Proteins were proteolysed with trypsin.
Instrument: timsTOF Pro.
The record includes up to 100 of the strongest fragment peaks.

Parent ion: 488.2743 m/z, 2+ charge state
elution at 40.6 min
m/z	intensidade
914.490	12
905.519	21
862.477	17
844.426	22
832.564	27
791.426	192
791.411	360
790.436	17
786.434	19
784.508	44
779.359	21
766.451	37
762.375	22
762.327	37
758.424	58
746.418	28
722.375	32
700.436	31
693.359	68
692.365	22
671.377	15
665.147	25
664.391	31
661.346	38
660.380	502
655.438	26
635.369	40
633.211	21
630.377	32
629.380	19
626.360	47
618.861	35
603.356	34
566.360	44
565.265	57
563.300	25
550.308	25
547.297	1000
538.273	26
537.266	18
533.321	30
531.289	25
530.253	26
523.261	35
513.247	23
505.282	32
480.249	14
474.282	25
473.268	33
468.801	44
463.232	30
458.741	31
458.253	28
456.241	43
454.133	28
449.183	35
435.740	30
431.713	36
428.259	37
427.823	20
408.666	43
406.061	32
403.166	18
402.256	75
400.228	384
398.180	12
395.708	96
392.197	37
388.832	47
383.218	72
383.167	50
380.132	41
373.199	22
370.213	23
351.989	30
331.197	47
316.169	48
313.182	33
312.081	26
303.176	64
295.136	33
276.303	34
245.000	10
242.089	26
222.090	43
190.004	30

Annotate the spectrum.
303.176 y3 +AGR | 400.228 y4 +P | 547.297 y5 +F | 660.380 y6 +I | 791.426 y7 +M | 316.169 b3 +ALM | 392.197 int MIF | 505.282 int LMIF

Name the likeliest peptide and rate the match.
ALMIFPAGR, very high, 99%

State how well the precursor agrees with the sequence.
Taking 488.2759 as the calculated m/z, the error equals -3.2 ppm.